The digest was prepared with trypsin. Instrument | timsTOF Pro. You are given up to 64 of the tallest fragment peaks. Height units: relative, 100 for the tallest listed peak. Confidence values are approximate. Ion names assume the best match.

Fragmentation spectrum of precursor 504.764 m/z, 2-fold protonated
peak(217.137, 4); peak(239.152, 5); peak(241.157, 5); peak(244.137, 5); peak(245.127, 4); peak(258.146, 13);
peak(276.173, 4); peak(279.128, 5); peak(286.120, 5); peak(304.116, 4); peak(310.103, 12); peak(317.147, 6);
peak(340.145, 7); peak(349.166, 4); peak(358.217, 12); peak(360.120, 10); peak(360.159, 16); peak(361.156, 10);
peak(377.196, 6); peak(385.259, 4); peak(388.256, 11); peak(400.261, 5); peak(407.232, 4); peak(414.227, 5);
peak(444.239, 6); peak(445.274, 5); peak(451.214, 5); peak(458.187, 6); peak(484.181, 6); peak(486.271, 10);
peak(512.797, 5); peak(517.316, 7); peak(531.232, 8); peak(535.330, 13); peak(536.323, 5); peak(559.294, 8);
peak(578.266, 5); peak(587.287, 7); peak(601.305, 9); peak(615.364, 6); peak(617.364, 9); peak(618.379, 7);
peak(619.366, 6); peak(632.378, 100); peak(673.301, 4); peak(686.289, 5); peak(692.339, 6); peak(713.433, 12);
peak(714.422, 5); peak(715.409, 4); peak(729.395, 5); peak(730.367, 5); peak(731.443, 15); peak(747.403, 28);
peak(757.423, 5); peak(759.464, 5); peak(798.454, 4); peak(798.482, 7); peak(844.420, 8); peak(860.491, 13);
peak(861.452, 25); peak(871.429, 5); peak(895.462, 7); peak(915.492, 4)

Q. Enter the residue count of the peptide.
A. 8 residues in total.

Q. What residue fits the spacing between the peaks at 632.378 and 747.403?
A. The residue matching the gap of 115.025 is aspartate (D), residue mass 115.027.

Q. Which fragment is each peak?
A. 258.146 (y2-NH3+), 360.120 (b3-NH3+), 360.159 (internal DPF), 388.256 (y3+), 486.271 (internal PFIQ), 517.316 (y4-H2O+), 535.330 (y4+), 632.378 (y5+), 729.395 (y6-H2O+), 730.367 (y6-NH3+), 747.403 (y6+), 844.420 (y7-NH3+), 861.452 (y7+)

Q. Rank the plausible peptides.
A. FNDPFIQK
Posterior probability: 99%

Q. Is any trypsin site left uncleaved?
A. Zero missed sites.

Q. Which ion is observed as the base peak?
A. The m/z 632.378 peak is y5+, meaning the last 5 residues (PFIQK), charge 1+.